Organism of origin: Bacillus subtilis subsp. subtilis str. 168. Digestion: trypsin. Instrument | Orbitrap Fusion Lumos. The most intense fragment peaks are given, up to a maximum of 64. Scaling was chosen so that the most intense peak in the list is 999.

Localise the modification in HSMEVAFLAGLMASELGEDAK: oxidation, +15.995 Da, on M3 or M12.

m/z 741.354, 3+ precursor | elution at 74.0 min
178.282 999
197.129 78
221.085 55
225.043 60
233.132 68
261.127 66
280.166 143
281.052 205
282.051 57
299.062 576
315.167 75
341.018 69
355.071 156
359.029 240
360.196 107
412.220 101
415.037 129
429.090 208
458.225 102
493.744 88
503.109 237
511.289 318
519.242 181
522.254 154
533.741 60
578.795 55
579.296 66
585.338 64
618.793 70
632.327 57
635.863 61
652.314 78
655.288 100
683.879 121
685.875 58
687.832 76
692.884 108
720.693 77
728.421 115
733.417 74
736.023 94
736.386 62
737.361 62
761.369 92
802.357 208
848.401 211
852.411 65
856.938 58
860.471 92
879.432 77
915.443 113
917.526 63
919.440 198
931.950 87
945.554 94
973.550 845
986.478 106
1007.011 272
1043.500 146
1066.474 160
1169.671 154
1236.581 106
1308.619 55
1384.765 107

M12, not M3, is consistent with b10²⁺ at 522.254, b7 at 802.357 and y10 at 1066.474. The residue carrying it is M12: HSMEVAFLAGLM[+15.9949]ASELGEDAK.

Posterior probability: 99%
Marked peaks:
y5: 519.242
y6: 632.327
y7: 761.369
y8: 848.401
y9: 919.440
y10: 1066.474
y10²⁺: 533.741
y12: 1236.581
y12²⁺: 618.793
b6: 655.288
b7: 802.357
b8: 915.443
b8²⁺: 458.225
b9: 986.478
b9²⁺: 493.744
b10: 1043.500
b10²⁺: 522.254
b11²⁺: 578.795
b12²⁺: 652.314
b13²⁺: 687.832
b16²⁺: 852.411
y3-H2O: 315.167
b11²⁺ M+1: 579.296